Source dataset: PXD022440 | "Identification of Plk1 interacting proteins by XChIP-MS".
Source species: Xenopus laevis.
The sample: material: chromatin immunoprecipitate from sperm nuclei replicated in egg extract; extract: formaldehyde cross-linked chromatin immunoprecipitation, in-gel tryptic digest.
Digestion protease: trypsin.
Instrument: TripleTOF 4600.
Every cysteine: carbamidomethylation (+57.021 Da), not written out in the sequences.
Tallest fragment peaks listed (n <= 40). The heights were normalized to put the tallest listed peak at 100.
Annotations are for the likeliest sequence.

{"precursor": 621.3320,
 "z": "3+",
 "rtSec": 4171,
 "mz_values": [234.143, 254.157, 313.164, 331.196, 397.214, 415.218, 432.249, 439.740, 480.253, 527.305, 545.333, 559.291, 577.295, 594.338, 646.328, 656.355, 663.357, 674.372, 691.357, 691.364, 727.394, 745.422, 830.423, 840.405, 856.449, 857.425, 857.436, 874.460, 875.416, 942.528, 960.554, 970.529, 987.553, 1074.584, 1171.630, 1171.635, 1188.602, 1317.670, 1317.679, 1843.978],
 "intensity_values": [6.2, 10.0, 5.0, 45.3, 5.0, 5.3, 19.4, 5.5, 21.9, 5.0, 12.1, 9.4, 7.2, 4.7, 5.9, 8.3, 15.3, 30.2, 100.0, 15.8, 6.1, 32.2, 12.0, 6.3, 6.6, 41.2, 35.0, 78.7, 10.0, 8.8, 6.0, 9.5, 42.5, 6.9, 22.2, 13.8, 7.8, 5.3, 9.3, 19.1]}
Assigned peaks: 691.357 (b6) | 874.460 (y8) | 331.196 (y3) | 987.553 (y9) | 857.425 (b8-H2O) | 745.422 (y7) | 674.372 (y6) | 1171.630 (y11) | 480.253 (b4) | 432.249 (y4) | 545.333 (y5) | 254.157 (b2) | 970.529 (b9-H2O) | 559.291 (b10^2) | 656.355 (y6-H2O) | 1188.602 (b11) | 1074.584 (y10) | 856.449 (y8-H2O) | 234.143 (y2) | 727.394 (y7-H2O) | 1317.670 (b12) | 415.218 (y4-NH3)
Hits:
1. PRPEPNPSIEAELTPSK (99%)
Calculated mass: 1860.9581 Da; Cleavages seen: 12 of 16; From protein: NADH dehydrogenase [ubiquinone] 1 alpha subcomplex subunit 8 (ndufa8.L, Q3B8C6); Protein's organism: Xenopus laevis; Order not fixed by the main ion series: P1-R2, P3-E4, P5-N6, S16-K17